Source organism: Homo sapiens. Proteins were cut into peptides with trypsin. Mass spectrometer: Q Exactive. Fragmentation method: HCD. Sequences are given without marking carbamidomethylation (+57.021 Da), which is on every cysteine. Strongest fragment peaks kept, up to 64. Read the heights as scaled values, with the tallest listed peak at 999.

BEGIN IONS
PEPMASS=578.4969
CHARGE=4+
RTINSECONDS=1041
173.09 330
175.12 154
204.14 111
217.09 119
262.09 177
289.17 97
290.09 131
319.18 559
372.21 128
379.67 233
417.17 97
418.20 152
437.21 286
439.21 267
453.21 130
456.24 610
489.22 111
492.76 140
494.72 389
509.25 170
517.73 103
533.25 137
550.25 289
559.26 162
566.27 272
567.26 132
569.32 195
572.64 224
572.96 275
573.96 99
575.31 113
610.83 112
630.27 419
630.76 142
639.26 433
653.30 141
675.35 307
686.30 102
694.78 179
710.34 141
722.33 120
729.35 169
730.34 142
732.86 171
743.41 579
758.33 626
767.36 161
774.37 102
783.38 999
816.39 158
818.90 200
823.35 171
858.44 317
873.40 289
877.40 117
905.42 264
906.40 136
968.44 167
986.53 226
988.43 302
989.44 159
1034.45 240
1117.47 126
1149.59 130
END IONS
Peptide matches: {"TCRPDQFECEDGSCIHGSR": "firm"}
Precursor mass error: +16.1 ppm | Matched intensity: 50% | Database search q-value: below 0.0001 | Protein match: Very low-density lipoprotein receptor (VLDLR, P98155) | Order not shown by the fragments: T1-C2, P4-D5, G17-S18
Assignments: y1 at 175.12, b2 at 262.09, y3 at 319.18, b6^2 at 379.67, b3 at 418.20, y8^2 at 437.21, y4-NH3 at 439.21, b7^2 at 453.21, y4 at 456.24, y9^2 at 494.72, b8^2 at 517.73, y10-H2O^2 at 550.25, y5 at 569.32, b5 at 630.27, y11-NH3^2 at 630.76, y11^2 at 639.26, y12-H2O^2 at 694.78, y6 at 729.35, a6 at 730.34, b6 at 758.33, y7 at 816.39, y8 at 873.40, a7 at 877.40, b7 at 905.42, y9 at 988.43, b8 at 1034.45, y10 at 1117.47